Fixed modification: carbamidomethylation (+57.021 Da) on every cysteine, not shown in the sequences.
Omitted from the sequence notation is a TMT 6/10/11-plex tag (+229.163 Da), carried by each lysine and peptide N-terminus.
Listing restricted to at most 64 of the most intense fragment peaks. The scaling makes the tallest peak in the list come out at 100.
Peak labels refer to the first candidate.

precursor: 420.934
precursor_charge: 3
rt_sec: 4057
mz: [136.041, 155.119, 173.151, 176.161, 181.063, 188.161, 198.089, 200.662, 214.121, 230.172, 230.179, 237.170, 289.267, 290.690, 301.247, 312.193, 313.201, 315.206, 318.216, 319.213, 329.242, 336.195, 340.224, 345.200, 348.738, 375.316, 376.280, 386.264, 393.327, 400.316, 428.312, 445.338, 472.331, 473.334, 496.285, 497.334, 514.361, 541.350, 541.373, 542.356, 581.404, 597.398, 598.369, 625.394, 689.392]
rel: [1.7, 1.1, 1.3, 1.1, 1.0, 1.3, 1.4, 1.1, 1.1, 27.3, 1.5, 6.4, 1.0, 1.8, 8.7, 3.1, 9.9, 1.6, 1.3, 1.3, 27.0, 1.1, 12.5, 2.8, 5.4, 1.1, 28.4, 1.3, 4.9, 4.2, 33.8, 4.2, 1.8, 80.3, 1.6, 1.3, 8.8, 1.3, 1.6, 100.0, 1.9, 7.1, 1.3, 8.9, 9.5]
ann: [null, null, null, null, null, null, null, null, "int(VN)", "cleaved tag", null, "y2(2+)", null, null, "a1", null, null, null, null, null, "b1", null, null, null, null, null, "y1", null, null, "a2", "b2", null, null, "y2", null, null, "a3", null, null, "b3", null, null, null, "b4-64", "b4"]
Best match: VVNM[Oxidation]VPK
Chance of being right: 0.99
Modified residues: oxidation on M4
Molecular formula: C51[13C]8H103N11[15N]2O14S
Calculated mass: 1259.7677 Da
Explained intensity: 81%
Measured neutral mass: 1259.780 Da

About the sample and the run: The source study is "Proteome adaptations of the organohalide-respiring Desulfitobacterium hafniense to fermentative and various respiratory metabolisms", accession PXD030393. The material is from Desulfitobacterium hafniense DCB-2. Recorded for this sample: strain: DCB-2; material: cells; extract: OFF-Gel peptide fraction; fraction: 12. The proteins were cleaved with trypsin. Which instrument and fragmentation? Orbitrap Fusion Lumos and HCD.